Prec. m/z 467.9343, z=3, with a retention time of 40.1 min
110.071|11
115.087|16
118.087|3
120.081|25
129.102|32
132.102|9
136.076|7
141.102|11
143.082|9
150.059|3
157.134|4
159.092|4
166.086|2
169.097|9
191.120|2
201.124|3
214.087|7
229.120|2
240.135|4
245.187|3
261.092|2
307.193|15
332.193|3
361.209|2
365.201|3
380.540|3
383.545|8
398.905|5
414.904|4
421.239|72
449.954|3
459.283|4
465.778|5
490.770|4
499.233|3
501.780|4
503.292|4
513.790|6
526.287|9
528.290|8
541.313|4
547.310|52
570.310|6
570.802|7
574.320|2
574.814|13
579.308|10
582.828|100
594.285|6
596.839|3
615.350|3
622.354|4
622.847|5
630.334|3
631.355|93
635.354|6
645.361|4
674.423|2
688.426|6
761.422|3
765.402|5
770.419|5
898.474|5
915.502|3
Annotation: 579.31 [b9++], 132.10 [y1], 528.29 [b4], 570.80 [b9-NH3++], 570.31 [b9-H2O++], 513.79 [b8++], 898.47 [b7], 770.42 [b6], 761.42 [y6], 615.35 [y5-NH3], 245.19 [y2], 191.12 [b3-H2O++]
Sequences that fit:
1) RKNELEQKMLL, 0.90
Modifications: none; Molecular formula: C60H108N18O18S; Monoisotopic mass: 1400.7810 Da; Precursor error: +0.1 ppm; Share of listed intensity explained: 10%; Bonds covered: 7 of 10; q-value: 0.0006

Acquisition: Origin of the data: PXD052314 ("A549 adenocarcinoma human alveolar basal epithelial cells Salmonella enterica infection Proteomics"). The study covers Escherichia coli and Homo sapiens. Measurement was carried out with no protease digestion. Instrument and fragmentation method: Orbitrap Exploris 480, HCD.